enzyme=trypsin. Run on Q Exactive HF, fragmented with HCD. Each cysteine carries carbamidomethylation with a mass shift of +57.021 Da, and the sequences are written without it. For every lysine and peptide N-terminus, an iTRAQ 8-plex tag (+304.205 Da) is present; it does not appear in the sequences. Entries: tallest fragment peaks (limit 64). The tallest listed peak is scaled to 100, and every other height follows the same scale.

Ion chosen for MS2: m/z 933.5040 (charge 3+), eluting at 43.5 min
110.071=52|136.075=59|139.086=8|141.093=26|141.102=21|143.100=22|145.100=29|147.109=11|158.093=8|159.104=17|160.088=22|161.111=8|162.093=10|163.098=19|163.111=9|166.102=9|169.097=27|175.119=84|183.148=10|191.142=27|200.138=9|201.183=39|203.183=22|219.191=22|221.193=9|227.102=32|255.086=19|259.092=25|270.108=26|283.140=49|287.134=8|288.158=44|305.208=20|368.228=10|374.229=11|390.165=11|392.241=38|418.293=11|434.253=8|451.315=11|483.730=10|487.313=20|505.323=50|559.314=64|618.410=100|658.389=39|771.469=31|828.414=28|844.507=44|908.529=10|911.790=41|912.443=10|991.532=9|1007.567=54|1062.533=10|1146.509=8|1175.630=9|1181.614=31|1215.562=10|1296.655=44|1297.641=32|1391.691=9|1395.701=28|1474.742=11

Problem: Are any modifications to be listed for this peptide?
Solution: None.

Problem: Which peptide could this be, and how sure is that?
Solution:
1. SILPEYPADIVDGSEHIVALAER - confident, 99%

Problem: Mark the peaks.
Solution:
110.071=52 Imm-H|136.075=59 Imm-Y|139.086=8 unknown|141.093=26 unknown|141.102=21 internal PA-CO|143.100=22 unknown|145.100=29 unknown|147.109=11 unknown|158.093=8 y1-NH3|159.104=17 unknown|160.088=22 unknown|161.111=8 unknown|162.093=10 unknown|163.098=19 unknown|163.111=9 unknown|166.102=9 unknown|169.097=27 internal PA|175.119=84 y1|183.148=10 unknown|191.142=27 unknown|200.138=9 unknown|201.183=39 unknown|203.183=22 unknown|219.191=22 unknown|221.193=9 unknown|227.102=32 internal PE|255.086=19 unknown|259.092=25 unknown|270.108=26 unknown|283.140=49 unknown|287.134=8 y2-NH3|288.158=44 unknown|305.208=20 unknown|368.228=10 unknown|374.229=11 unknown|390.165=11 internal PEY|392.241=38 b1|418.293=11 unknown|434.253=8 unknown|451.315=11 unknown|483.730=10 unknown|487.313=20 b2-H2O|505.323=50 b2|559.314=64 y5|618.410=100 b3|658.389=39 y6|771.469=31 y7|828.414=28 unknown|844.507=44 b5|908.529=10 y8|911.790=41 unknown|912.443=10 unknown|991.532=9 unknown|1007.567=54 b6|1062.533=10 unknown|1146.509=8 unknown|1175.630=9 unknown|1181.614=31 y11|1215.562=10 unknown|1296.655=44 y12|1297.641=32 unknown|1391.691=9 unknown|1395.701=28 y13|1474.742=11 unknown